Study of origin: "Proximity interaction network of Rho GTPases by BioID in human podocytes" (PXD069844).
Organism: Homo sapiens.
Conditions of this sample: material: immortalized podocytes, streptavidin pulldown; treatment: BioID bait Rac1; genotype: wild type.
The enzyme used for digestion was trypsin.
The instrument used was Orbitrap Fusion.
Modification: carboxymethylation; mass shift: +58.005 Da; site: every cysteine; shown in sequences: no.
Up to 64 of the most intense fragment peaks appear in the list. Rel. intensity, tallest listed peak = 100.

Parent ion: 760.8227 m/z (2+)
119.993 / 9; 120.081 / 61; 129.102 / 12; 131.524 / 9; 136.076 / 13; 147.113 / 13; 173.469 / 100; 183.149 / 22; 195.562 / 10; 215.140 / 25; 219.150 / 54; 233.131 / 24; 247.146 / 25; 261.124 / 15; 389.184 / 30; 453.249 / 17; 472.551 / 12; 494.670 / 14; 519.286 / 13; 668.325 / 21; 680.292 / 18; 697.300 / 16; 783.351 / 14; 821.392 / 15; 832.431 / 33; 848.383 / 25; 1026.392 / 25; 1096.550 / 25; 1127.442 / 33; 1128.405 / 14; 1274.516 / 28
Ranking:
1) VFFTCNACGESVK, 99%
PTMs: only the fixed ones
Molecular formula: C65H97N15O23S2
Precursor mass error: -1.0 ppm
Explained intensity: 38%
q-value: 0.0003
Stretches of unproven order: V1-F2, C5-A7, G9-V12
Explained peaks: {"147.113": "y1", "519.286": "y5", "680.292": "y6", "1026.392": "y9", "1127.442": "y10", "1274.516": "y11", "247.146": "b2", "129.102": "y1-H2O", "219.150": "a2", "120.081": "immonium F"}